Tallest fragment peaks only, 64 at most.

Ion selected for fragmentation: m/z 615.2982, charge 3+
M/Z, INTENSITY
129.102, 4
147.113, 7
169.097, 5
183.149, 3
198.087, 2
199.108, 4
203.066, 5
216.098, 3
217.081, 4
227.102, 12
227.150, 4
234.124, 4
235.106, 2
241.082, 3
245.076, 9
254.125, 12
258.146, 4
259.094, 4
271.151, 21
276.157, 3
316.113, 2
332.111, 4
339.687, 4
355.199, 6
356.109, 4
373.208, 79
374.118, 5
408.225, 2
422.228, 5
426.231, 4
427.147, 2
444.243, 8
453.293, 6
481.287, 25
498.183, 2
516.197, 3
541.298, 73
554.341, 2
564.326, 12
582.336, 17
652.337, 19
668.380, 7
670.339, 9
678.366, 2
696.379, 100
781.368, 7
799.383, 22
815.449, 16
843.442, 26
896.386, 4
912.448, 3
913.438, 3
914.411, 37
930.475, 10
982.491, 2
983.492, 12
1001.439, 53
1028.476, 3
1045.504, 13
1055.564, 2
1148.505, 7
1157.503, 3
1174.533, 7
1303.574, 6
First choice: SLKDPADM[Oxidation]HAWGVLC[Carbamidomethyl]K
Match probability: 55%
Neutral mass: 1842.873 Da
Assignments: 129.10 -> y1-H2O | 147.11 -> y1 | 271.15 -> b5++ | 426.23 -> b4-H2O | 444.24 -> b4 | 541.30 -> b5 | 1303.57 -> y11

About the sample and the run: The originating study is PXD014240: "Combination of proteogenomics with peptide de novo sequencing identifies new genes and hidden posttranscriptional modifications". In terms of species, the sample is from Sordaria macrospora. Conditions of this sample: strain: R19027 (wild type); genotype: wild type; genome: PRJNA391581; material: mycelium; time: 7 days; medium: BMM liquid medium; method: trypsin digestion, pH 8. Protein cleavage by trypsin.